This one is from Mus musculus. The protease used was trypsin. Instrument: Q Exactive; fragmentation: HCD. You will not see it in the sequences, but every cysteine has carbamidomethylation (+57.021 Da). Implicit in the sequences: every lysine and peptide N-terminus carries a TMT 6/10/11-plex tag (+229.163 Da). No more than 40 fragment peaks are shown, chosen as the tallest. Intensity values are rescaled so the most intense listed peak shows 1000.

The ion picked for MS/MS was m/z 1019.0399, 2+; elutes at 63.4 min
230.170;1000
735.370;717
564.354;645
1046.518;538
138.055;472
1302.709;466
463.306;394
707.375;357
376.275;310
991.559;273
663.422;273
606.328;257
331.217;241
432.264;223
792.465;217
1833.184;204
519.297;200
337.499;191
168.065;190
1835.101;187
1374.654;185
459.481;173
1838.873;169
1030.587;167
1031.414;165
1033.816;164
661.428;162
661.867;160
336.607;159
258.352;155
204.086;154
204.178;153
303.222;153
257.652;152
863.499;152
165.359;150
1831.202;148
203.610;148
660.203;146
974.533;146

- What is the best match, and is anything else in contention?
  TTSSEPVDQAEVTSK [firm, 99%]

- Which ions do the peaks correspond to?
  y1 at 376.275, y2 at 463.306, y3 at 564.354, y4 at 663.422, y5 at 792.465, y6 at 863.499, y7 at 991.559, y10 at 1302.709, b1 at 331.217, b2 at 432.264, b3 at 519.297, b4 at 606.328, b5 at 735.370, b8 at 1046.518, b11 at 1374.654, y7-NH3 at 974.533, y11-H2O++ at 707.375, a1 at 303.222, whole tag at 230.170

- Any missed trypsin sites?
  No missed cleavages.

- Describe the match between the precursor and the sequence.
  The deviation from the calculated m/z of 1019.0412 is -1.3 ppm.

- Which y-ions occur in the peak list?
  y1, y2, y3, y4, y5, y6, y7 and y10.

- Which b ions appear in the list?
  b1, b2, b3, b4, b5, b8 and b11.